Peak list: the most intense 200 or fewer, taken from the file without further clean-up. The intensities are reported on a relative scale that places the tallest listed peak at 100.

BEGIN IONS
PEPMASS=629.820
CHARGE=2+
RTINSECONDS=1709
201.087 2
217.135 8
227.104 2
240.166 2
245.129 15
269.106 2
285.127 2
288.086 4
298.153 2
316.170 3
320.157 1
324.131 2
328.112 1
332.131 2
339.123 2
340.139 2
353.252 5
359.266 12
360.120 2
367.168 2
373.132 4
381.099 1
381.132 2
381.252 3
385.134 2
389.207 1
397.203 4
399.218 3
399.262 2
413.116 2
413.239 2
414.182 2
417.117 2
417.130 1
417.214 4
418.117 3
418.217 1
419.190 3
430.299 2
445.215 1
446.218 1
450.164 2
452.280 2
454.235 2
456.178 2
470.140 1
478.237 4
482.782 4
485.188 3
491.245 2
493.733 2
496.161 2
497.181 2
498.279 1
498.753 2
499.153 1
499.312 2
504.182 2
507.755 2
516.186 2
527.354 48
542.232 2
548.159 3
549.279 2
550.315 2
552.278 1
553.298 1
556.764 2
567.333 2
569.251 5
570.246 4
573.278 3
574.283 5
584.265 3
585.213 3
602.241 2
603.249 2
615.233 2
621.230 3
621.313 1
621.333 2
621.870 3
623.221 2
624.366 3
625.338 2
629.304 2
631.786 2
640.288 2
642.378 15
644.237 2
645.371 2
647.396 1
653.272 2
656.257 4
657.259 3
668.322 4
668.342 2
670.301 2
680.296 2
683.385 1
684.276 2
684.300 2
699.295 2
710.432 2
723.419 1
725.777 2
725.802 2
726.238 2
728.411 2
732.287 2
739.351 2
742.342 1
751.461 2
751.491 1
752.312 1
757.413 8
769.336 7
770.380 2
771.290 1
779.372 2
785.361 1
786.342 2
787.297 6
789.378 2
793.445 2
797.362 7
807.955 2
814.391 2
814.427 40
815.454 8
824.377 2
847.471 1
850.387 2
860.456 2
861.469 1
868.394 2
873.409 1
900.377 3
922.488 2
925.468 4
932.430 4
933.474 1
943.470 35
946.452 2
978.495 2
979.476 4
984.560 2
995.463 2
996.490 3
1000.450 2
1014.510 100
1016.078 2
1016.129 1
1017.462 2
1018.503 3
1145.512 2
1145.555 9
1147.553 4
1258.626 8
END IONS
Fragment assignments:
| m/z | ion |
|---|---|
| 359.266 | y_3 |
| 430.299 | y_4 |
| 527.354 | y_5 |
| 642.378 | y_6 |
| 757.413 | y_7 |
| 814.427 | y_8 |
| 943.470 | y_9 |
| 1014.510 | y_10 |
| 507.755 | y_10++ |
| 1145.555 | y_11 |
| 573.278 | y_11++ |
| 245.129 | b_2 |
| 316.170 | b_3 |
| 445.215 | b_4 |
| 732.287 | b_7 |
| 900.377 | b_9 |
| 624.366 | y_6-H2O |
| 925.468 | y_9-H2O |
| 996.490 | y_10-H2O |
| 498.753 | y_10-H2O++ |
| 298.153 | b_3-H2O |
| 995.463 | b_10-H2O |
| 217.135 | a_2 |
| 417.214 | a_4 |
| 621.313 | prec-NH3++ |
| 1258.626 | prec |
| 201.087 | AE internal |
| 328.112 | DDP internal |
| 373.132 | AEGD internal |
| 381.252 | PALV internal |
| 385.134 | GDDP internal |
| 418.217 | a_4 isotope |
Putative peptide: IMAEGDDPALVK - very strong
Theoretical neutral mass: 1257.6275 Da | Share of listed intensity explained: 55% | Backbone bonds with an ion: 9 of 11 | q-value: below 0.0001 | Protein's organism: Caulobacter vibrioides | Measured neutral mass: 1257.625 Da

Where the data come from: Sample source (organism): Caulobacter vibrioides NA1000. Sample details: strain: NA1000; material: whole cells. Protein digestion was performed with trypsin. MS/MS acquired on timsTOF Pro.